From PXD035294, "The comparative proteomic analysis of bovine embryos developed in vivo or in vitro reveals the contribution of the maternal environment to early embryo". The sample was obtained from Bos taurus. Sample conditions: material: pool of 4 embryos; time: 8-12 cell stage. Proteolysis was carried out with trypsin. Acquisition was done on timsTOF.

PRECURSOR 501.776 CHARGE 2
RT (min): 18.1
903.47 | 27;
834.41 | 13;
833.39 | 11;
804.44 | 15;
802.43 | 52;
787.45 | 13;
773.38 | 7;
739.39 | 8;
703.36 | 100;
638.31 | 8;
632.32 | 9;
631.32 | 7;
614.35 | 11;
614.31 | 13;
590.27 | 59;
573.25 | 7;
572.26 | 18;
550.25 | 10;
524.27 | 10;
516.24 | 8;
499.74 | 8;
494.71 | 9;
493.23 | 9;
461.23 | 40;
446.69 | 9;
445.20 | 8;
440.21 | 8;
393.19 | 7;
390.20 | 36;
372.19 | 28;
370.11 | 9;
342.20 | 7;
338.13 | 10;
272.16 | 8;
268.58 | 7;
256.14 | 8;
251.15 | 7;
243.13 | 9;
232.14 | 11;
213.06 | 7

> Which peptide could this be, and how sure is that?
VTVLEAQDK 99%

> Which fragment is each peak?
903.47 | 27 y(8);
834.41 | 13 ?;
833.39 | 11 ?;
804.44 | 15 ?;
802.43 | 52 y(7);
787.45 | 13 ?;
773.38 | 7 ?;
739.39 | 8 ?;
703.36 | 100 y(6);
638.31 | 8 ?;
632.32 | 9 ?;
631.32 | 7 ?;
614.35 | 11 ?;
614.31 | 13 ?;
590.27 | 59 y(5);
573.25 | 7 y(5)-NH3;
572.26 | 18 y(5)-H2O;
550.25 | 10 ?;
524.27 | 10 ?;
516.24 | 8 ?;
499.74 | 8 ?;
494.71 | 9 ?;
493.23 | 9 ?;
461.23 | 40 y(4);
446.69 | 9 ?;
445.20 | 8 ?;
440.21 | 8 ?;
393.19 | 7 ?;
390.20 | 36 y(3);
372.19 | 28 y(3)-H2O;
370.11 | 9 ?;
342.20 | 7 ?;
338.13 | 10 ?;
272.16 | 8 ?;
268.58 | 7 ?;
256.14 | 8 ?;
251.15 | 7 ?;
243.13 | 9 int(LE);
232.14 | 11 ?;
213.06 | 7 ?

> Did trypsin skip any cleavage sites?
No, none.

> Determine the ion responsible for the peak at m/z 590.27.
What appears at m/z 590.27 is y(5), namely the last 5 residues (EAQDK), charge 1+.

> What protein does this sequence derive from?
Rho guanine nucleotide exchange factor 37 (ARHGEF37, F1MJ96), residues 624 to 632.